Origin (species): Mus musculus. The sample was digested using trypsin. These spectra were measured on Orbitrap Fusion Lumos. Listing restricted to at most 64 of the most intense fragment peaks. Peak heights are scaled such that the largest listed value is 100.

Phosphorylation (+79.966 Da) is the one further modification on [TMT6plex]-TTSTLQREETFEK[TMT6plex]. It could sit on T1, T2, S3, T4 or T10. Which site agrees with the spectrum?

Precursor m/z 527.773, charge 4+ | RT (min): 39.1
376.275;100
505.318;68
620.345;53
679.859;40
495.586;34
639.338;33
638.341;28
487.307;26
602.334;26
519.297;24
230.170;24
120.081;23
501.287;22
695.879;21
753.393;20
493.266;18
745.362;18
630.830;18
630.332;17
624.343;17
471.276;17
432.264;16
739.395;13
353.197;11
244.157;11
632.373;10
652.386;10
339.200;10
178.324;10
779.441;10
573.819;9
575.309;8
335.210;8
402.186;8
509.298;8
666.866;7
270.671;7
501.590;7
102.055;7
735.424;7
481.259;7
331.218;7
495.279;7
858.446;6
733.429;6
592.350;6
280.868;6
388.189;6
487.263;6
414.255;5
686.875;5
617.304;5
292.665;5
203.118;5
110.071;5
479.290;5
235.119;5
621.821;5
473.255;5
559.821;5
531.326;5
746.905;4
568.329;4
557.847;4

When tested against b8++ at 573.819, b4+ at 620.345 and b9++ at 638.341, the placement at T10 holds and the placement at T4 does not. Looking at b3+ at 519.297, b4+ at 620.345 and b9++ at 638.341, the match is with T10, not with S3. Agreement with b3+ at 519.297, b4+ at 620.345 and b9++ at 638.341 is found for T10 but not for T2. The site of modification is T10; the peptide is [TMT6plex]-TTSTLQREET[Phospho]FEK[TMT6plex].

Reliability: confident
Identified fragments: 102.055 immonium E, 120.081 immonium F, 230.170 cleaved tag, 244.157 y2-H2O++, 331.218 b1+, 376.275 y1+, 414.255 b2-H2O+, 432.264 b2+, 487.307 y2-H2O+, 501.287 b3-H2O+, 505.318 y2+, 509.298 b7++, 519.297 b3+, 573.819 b8++, 575.309 y7-H3PO4++, 592.350 a4+, 602.334 b4-H2O+, 620.345 b4+, 638.341 b9++, 639.338 y8-H3PO4++, 652.386 y3+, 679.859 b10-H3PO4++, 695.879 y9-H3PO4++, 733.429 b5+, 735.424 y4-H3PO4+, 753.393 b11-H3PO4++